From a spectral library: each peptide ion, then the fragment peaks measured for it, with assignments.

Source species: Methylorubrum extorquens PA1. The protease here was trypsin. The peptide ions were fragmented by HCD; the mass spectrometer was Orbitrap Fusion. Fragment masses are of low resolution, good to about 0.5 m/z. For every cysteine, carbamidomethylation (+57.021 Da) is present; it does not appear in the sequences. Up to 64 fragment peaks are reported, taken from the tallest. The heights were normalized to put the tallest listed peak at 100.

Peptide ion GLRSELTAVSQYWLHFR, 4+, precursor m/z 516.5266
pk 120.20 18 [imm(F)]
pk 143.26 27
pk 159.10 25 [imm(W)]
pk 171.02 16 [b2]
pk 173.15 33
pk 175.15 26 [y1]
pk 199.17 21
pk 200.95 14
pk 215.12 25
pk 216.09 27
pk 300.30 19
pk 306.39 17
pk 313.48 18
pk 314.73 41
pk 322.10 45 [y2]
pk 327.26 23 [b3]
pk 338.55 22
pk 345.14 17
pk 350.37 17
pk 376.00 23
pk 379.40 49 [b7²⁺]
pk 381.23 17
pk 391.81 67
pk 416.23 15
pk 435.67 22
pk 456.01 15
pk 459.27 44 [y3]
pk 460.34 15 [y3 13C]
pk 461.29 49 [y6²⁺]
pk 465.43 38
pk 479.95 14
pk 481.20 18
pk 499.16 25
pk 506.94 38
pk 507.94 36
pk 512.33 45 [precursor-H2O⁴⁺]
pk 543.29 72 [b5]
pk 544.40 16 [b5 13C]
pk 551.40 19
pk 563.41 18
pk 568.95 100 [y8²⁺]
pk 572.41 54 [y4]
pk 574.40 20
pk 585.23 16
pk 615.28 21
pk 618.47 27 [y9²⁺]
pk 626.42 19
pk 635.15 15
pk 645.23 14
pk 653.93 46
pk 656.38 42 [b6]
pk 660.27 15
pk 704.59 28 [y11²⁺]
pk 713.48 16
pk 739.54 23 [b7-H2O]
pk 757.47 35 [b7]
pk 758.45 46 [y5]
pk 759.50 15 [y5 13C]
pk 763.52 34
pk 810.65 18
pk 828.54 47 [b8]
pk 921.58 51 [y6]
pk 922.56 28 [y6 13C]
pk 1136.63 31 [y8]
Confidence in the match: firm, 99%